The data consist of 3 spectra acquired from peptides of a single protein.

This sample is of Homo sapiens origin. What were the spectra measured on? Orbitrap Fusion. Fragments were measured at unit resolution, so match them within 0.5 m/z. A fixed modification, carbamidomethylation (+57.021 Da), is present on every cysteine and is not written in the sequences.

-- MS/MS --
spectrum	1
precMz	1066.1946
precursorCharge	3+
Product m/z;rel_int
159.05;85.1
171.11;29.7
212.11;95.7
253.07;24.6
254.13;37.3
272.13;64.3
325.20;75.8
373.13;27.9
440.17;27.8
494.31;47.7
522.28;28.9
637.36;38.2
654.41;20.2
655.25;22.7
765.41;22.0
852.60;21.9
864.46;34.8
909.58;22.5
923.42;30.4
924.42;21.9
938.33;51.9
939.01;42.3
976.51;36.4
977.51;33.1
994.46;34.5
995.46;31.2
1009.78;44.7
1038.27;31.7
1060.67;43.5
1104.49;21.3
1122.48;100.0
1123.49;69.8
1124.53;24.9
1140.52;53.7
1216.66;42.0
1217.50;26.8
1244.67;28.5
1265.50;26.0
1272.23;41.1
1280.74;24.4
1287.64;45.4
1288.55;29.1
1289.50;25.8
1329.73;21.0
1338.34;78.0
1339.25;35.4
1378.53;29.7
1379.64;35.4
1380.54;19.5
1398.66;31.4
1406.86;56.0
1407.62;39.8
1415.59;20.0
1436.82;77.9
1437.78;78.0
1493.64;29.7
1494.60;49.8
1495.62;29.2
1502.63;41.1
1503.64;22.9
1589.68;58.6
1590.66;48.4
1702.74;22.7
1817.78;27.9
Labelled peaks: imm. W 159.05, b2 171.11, y2 212.11, b3-H2O 254.13, b3 272.13, y3 325.20, y4 440.17, b5 522.28, b6 637.36, b12²⁺ 655.25, b7 765.41, y7 864.46, y15²⁺ 909.58, b9 923.42, b9 M+1 924.42, y24³⁺ 938.33, y8 977.51, b10 994.46, y26³⁺ 1009.78, y17²⁺ 1038.27, b11-H2O 1104.49, b11 1122.48, b11 M+1 1123.49, y9 1140.52, y21²⁺ 1216.66, y22²⁺ 1280.74, y10 1287.64, y10 M+1 1288.55, y23²⁺ 1338.34, b13 1379.64, b13 M+1 1380.54, y24²⁺ 1406.86, y11 1415.59, b25²⁺ 1436.82, b26²⁺ 1493.64, b14 1494.60, b14 M+1 1495.62, y12 1502.63, y12 M+1 1503.64, y13 1589.68, y13 M+1 1590.66, y14 1702.74, y15 1817.78
Call: AVTLHDQGTAQWADLSSQFYLR[Label:13C(6)15N(4)]EEDIGK[Label:13C(6)15N(2)] (99%)

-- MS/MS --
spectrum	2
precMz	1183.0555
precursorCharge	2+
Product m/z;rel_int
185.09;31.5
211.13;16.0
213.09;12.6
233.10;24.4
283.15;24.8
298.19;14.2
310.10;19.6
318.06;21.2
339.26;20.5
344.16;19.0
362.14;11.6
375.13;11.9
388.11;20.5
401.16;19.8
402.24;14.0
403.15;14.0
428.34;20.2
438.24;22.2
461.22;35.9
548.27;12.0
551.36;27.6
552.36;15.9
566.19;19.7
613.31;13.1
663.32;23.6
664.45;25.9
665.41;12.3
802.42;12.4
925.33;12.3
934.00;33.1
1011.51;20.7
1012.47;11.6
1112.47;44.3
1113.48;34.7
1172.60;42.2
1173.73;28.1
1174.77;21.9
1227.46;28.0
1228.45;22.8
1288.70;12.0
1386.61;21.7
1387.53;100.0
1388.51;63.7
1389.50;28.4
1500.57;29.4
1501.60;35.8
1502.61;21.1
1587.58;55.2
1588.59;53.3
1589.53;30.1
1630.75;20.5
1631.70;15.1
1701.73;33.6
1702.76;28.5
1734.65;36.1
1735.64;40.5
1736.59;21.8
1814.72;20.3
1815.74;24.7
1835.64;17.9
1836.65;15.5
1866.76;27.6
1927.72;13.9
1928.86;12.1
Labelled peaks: y1 or a2 185.09, b2 213.09, y2 298.19, a4 339.26, y3 461.22, b6-H2O 613.31, y5 663.32, y8 1011.51, y8 M+1 1012.47, y9 1112.47, y9 M+1 1113.48, y10 1227.46, y10 M+1 1228.45, y11 1387.53, y11 M+1 1388.51, y12 1500.57, y13 1587.58, y13 M+1 1588.59, b15 1702.76, y14 1734.65, y14 M+1 1735.64, y15 1835.64, y15 M+1 1836.65
Call: VLGPYTFSICDTSNFSDYIR[Label:13C(6)15N(4)] (99%)

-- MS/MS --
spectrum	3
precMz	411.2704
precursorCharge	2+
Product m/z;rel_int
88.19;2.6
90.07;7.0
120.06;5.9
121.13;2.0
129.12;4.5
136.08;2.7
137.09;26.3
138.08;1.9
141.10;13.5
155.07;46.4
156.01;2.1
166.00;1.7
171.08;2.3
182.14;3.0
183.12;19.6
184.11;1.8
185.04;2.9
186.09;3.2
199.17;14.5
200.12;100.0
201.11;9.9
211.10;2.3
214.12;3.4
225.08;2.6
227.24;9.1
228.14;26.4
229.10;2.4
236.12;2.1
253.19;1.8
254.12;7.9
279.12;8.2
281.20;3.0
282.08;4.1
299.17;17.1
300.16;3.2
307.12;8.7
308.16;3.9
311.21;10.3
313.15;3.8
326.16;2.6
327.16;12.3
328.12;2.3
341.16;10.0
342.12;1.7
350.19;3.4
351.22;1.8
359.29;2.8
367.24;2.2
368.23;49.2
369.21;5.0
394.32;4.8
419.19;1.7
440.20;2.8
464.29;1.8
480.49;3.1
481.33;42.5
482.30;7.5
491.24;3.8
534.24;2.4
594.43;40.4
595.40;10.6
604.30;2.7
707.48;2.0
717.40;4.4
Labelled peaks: y1-H2O 137.09, y1 155.07, a2 200.12, b2-NH3 211.10, b2 228.14, y2 254.12, y3 311.21, a3 313.15, b3 341.16, y4-H2O 350.19, y4 368.23, y4 M+1 369.21, y5 481.33, y5 M+1 482.30, y6 594.43, y6 M+1 595.40, y7 707.48
Call: NIILGGVK[Label:13C(6)15N(2)] (99%)

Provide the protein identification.
Ubiquitin-like modifier-activating enzyme 1 (UBA1, P22314).

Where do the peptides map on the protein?
NIILGGVK (90-97), AVTLHDQGTAQWADLSSQFYLREEDIGK (98-125), VLGPYTFSICDTSNFSDYIR (269-288).

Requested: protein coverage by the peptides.
5% of the sequence (56 out of 1058 residues).